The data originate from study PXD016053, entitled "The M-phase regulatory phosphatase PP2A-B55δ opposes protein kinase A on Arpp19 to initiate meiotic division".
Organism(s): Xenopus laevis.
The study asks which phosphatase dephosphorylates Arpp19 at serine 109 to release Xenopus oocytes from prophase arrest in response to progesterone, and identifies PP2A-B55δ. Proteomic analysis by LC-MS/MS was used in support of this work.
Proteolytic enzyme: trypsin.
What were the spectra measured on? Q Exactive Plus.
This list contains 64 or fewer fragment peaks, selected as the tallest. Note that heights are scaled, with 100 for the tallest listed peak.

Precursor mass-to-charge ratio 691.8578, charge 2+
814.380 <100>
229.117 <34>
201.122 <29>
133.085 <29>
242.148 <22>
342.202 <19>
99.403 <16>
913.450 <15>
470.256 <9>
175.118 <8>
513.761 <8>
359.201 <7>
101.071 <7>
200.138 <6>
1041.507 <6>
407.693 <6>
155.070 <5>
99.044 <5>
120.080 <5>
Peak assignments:
mz,ion
175.118,y1
359.201,y3
814.380,y7
407.693,y7^2+
913.450,y8
1041.507,y9
229.117,b2
342.202,b3
470.256,b4
201.122,a2
242.148,internal LQ
101.071,imm Q
Putative peptide: DLLQVPGWDSPR
Certainty: 99%
Elemental formula: C62H95N17O19
Monoisotopic mass: 1381.6990 Da
Mass error: +1.5 ppm
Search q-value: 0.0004
Species: Xenopus laevis
Observed mass: 1381.701 Da
Order taken from the database: D1-L2, P6-D9, S10-P11